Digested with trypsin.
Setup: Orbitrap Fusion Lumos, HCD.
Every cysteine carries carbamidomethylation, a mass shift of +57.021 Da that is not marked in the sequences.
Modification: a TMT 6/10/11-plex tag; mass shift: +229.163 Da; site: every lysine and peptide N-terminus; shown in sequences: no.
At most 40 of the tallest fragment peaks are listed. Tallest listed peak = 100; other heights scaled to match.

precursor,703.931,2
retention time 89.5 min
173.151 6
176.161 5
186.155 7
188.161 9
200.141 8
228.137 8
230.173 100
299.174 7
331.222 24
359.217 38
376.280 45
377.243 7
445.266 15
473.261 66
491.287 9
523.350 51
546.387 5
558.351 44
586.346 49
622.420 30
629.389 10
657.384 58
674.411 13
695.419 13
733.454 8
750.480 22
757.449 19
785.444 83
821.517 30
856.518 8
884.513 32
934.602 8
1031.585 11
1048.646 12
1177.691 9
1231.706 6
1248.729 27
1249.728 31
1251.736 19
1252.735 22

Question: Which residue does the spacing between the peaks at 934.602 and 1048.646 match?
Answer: The two peaks differ by 114.044; this matches asparagine (N), residue mass 114.043.

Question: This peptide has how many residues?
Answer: 8 residues in total.

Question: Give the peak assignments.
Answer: y1 +K (376.28), y2 +F (523.35), y3 +V (622.42), y4 +Q (750.48), y5 +A (821.52), y6 +L (934.60), y7 +N (1048.65), b1 +E (359.22), b2 +N (473.26), b3 +L (586.35), b4 +A (657.38), b5 +Q (785.44), b6 +V (884.51), b7 +F (1031.59), y4-17 (733.45), a1 (331.22), a2 (445.27), a3 (558.35), a4 (629.39), a5 (757.45), a6 (856.52), parent-17(2+) (695.42), int. NL-28 (200.14), int. NL (228.14), int. NLA (299.17), cleaved tag (230.17)

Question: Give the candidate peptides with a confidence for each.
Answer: ENLAQVFK
Reliability: 0.99
Alternatives: none found